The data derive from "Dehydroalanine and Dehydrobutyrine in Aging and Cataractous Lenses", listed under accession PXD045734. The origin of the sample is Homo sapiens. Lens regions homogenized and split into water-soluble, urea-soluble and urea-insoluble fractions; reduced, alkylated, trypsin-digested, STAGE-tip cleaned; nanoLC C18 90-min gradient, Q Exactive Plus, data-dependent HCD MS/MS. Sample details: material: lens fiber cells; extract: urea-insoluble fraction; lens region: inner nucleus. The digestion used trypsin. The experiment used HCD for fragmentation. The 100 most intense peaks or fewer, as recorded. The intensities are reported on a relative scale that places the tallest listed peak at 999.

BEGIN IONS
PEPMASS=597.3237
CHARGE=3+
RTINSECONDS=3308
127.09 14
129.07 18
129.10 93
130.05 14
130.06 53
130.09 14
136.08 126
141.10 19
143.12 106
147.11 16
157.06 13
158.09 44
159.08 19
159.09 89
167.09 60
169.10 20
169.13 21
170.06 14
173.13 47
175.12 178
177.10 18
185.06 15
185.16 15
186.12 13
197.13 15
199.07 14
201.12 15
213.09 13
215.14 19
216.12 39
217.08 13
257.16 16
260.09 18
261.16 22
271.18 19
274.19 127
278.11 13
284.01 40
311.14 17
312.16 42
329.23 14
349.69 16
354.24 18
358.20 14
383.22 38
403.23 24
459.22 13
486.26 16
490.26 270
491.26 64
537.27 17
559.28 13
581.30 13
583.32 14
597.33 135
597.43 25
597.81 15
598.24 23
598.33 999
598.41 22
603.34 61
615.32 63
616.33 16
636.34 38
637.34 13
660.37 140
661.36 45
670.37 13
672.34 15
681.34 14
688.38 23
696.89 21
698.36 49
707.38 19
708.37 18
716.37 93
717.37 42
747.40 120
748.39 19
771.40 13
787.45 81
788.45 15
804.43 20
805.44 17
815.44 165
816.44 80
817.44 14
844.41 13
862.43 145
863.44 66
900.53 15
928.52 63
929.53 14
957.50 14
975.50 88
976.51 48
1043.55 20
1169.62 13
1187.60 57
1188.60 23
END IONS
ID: [-17.0265]-QSLFRTVLDSGISEVR
Confidence: confident
Modified residues: cyclisation to pyroglutamate on the N-terminus; Error: +6.8 ppm; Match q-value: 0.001; Organism: Homo sapiens; Measured neutral mass: 1788.949 Da; Residues the ladder does not order: Q1-S2
Matched peaks:
* 175.12 = y1
* 274.19 = y2
* 403.23 = y3
* 490.26 = y4
* 603.34 = y5
* 660.37 = y6
* 747.40 = y7
* 862.43 = y8
* 975.50 = y9
* 199.07 = b2
* 312.16 = b3
* 459.22 = b4
* 615.32 = b5
* 716.37 = b6
* 815.44 = b7
* 928.52 = b8
* 1043.55 = b9
* 1187.60 = b11
* 158.09 = y1-17
* 257.16 = y2-17
* 844.41 = y8-18
* 957.50 = y9-18
* 698.36 = b6-18
* 349.69 = b6-18^2+
* 688.38 = a6
* 900.53 = a8
* 173.13 = internal SL-28
* 201.12 = internal SL
* 217.08 = internal SE
* 260.09 = internal DSG
* 261.16 = internal LF
* 491.26 = y4 M+1
* 616.33 = b5 M+1
* 717.37 = b6 M+1
* 748.39 = y7 M+1
* 816.44 = b7 M+1
* 817.44 = b7 M+2
* 863.44 = y8 M+1
* 929.53 = b8 M+1
* 1188.60 = b11 M+1